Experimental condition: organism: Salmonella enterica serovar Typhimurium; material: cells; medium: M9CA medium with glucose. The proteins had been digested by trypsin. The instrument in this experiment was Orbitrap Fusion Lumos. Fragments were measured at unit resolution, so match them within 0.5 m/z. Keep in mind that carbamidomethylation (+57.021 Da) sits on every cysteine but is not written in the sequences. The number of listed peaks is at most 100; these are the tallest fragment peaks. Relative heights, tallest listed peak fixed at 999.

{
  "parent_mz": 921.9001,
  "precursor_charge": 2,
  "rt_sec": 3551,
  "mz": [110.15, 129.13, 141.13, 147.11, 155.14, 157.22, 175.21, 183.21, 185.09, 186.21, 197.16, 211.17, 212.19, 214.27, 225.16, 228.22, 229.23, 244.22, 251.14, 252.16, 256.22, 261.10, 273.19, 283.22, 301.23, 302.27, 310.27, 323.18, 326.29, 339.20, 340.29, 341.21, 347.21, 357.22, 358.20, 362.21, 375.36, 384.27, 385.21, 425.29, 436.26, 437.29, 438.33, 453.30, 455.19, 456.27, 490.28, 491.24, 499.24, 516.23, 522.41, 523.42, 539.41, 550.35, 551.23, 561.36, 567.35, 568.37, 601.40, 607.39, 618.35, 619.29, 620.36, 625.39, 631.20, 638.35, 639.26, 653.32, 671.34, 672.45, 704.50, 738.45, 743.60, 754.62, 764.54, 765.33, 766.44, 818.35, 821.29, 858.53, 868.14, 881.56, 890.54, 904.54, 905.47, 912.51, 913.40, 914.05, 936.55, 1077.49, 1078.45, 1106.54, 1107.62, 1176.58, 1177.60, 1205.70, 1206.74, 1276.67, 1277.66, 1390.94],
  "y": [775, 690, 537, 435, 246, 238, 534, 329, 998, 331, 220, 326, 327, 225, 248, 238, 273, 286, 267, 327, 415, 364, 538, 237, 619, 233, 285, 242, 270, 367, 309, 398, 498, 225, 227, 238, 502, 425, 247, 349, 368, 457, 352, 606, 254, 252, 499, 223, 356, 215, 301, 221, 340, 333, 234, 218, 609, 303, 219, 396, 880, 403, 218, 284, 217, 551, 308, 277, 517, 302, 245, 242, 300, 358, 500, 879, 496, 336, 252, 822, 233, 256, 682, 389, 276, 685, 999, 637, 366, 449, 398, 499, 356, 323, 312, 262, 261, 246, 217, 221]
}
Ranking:
1) [Delta:H(2)C(2)]-TGAQDGDM[Oxidation]IFFGADNNK (prob. 90%)
Calculated mass: 1841.7890 Da; Precursor error: -1.8 ppm; Share of listed intensity explained: 31%; Bond coverage: 15 of 16
Interpreted peaks: [(129.13, "y1-H2O"), (147.11, "y1"), (157.22, "a2"), (185.09, "b2"), (228.22, "a3"), (244.22, "y2-NH3"), (256.22, "b3"), (261.10, "y2"), (357.22, "y3-H2O"), (358.20, "y3-NH3"), (375.36, "y3"), (384.27, "b4"), (490.28, "y4"), (491.24, "y4 M+1"), (499.24, "b5"), (561.36, "y5"), (601.40, "y6-NH3"), (618.35, "y6"), (619.29, "y6 M+1"), (653.32, "b7-H2O"), (671.34, "b7"), (765.33, "y7"), (766.44, "y7 M+1"), (818.35, "b8"), (858.53, "y16²⁺"), (912.51, "y8")]